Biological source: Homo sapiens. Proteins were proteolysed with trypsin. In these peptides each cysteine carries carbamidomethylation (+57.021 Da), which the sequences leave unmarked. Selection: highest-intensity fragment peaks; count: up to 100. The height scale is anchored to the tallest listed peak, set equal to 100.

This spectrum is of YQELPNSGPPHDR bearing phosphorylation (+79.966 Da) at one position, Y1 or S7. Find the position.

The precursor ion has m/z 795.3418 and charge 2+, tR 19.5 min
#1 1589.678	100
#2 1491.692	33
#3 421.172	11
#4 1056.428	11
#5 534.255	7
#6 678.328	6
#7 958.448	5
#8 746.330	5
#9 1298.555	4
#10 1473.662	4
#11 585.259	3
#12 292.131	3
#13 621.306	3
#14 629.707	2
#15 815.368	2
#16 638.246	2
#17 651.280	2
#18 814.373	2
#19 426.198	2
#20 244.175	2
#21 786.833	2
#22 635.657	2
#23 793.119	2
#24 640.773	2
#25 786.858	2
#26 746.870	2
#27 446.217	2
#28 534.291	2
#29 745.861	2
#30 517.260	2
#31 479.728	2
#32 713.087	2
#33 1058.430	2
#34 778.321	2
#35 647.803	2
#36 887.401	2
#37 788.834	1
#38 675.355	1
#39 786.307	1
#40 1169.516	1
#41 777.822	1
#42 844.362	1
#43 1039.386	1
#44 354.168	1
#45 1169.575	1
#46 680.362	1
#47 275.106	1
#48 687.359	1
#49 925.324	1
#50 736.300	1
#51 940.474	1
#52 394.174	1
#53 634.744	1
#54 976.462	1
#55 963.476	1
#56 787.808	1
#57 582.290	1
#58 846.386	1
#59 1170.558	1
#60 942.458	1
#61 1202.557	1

S7 accounts for b3 at 421.172, b4 at 534.255 and y9 at 1056.428, which Y1 cannot do. S7 carries the modification: YQELPNS[+79.9663]GPPHDR.

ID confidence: 99%
Fragment matches:
  1589.678 precursor
  421.172 b3
  1056.428 y9
  534.255 b4
  678.328 y6
  958.448 y9-H3PO4
  1298.555 y11
  585.259 y10^2+
  292.131 b2
  621.306 y5
  814.373 b7-H3PO4
  786.833 precursor-NH3^2+
  640.773 y11-H2O^2+
  479.728 y9-H3PO4^2+
  1169.516 y10
  1039.386 y9-NH3
  275.106 b2-NH3
  1202.557 b11-H3PO4